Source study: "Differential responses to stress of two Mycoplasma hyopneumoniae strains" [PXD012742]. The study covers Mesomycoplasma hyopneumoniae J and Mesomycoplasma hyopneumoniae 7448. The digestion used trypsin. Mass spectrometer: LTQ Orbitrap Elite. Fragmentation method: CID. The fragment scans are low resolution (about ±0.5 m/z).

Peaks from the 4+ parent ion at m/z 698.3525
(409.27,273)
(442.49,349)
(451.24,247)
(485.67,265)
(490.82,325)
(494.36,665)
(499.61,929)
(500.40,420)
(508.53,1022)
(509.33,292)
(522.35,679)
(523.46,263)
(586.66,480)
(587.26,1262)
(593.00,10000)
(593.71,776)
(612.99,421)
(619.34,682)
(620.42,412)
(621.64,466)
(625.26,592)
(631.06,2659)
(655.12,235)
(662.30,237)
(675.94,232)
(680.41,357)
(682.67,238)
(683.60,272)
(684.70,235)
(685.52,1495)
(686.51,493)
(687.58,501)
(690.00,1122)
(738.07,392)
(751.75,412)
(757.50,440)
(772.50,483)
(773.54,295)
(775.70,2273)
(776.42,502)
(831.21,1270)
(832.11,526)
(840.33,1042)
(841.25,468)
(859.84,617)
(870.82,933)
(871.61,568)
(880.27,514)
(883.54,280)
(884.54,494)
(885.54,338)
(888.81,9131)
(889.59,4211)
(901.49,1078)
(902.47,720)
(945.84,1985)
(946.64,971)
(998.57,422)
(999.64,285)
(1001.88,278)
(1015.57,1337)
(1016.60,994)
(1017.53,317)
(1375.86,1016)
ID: TGHLIYSENPEYFNQIFSDFIKK
Match confidence: 0.50
Not ruled out: TGHLIYSENPEYFNQIFSDFLKK (0.50)
I/L variants: identical fragment masses.
Annotation (best match):
- y7+, 884.54
- y12++, 775.70
- y13++, 840.33
- y14++, 888.81
- y14+++, 593.00
- y15++, 945.84
- y15+++, 631.06
- b4+, 409.27
- b5+, 522.35
- b6+, 685.52
- b7+, 772.50
- b8+, 901.49
- b9+, 1015.57
- b9++, 508.53
- b13++, 776.42
- y13-H2O++, 831.21
- b8-H2O+, 883.54
- b9-NH3+, 998.57
- y8++ or b9-H2O++, 499.61
- b5+ isotope, 523.46
- b6+ isotope, 686.51
- b7+ isotope, 773.54
- y7+ isotope, 885.54
- b8+ isotope, 902.47
- b9-NH3+ isotope, 999.64
- b9+ isotope, 1016.60